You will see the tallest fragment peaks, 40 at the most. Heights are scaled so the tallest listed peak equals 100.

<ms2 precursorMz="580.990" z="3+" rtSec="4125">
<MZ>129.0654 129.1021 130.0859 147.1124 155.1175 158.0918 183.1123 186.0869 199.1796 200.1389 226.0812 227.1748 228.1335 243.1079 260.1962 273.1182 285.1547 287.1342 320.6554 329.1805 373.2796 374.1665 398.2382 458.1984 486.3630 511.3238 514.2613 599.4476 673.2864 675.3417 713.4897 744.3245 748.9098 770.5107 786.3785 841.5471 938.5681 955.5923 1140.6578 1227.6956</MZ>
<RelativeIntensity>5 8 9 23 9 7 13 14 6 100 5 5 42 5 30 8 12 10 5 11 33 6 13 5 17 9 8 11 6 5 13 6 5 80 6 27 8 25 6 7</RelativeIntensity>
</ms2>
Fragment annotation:
147.11,y1 +K
260.20,y2 +L
373.28,y3 +I
486.36,y4 +I
599.45,y5 +L
713.49,y6 +N
770.51,y7 +G
841.55,y8 +A
955.59,y9 +N
1227.70,y12 +SGQ
228.13,b2 +NL
329.18,b3 +T
514.26,b5 +GQ
786.38,b8 +SGQ
129.10,y1-H2O
130.09,y1-NH3
938.57,y9-NH3
748.91,y15-NH3++
200.14,a2
129.07,int. AG
158.09,int. GQ-CO
186.09,int. GQ
199.18,int. LI-CO
227.17,int. LI
243.11,int. QN
273.12,int. GQS
285.15,int. GNL
287.13,int. TGQ
374.17,int. TGQS
398.24,int. GNLI
Sequence: NLTGQSGQNAGNLIILK
Match confidence: 99%
Also possible: none close
Explained intensity: 89%; Source protein: Protocadherin alpha-C2 (PCDHAC2, Q9Y5I4); Residues: 831-847; Protein's organism: Homo sapiens; Neutral mass: 1739.948 Da; Order taken from the database: N1-L2, G4-Q5, S6-Q8

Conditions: Sample from Homo sapiens. Enzymatic digestion was performed using trypsin. For these spectra the fragmentation method was HCD.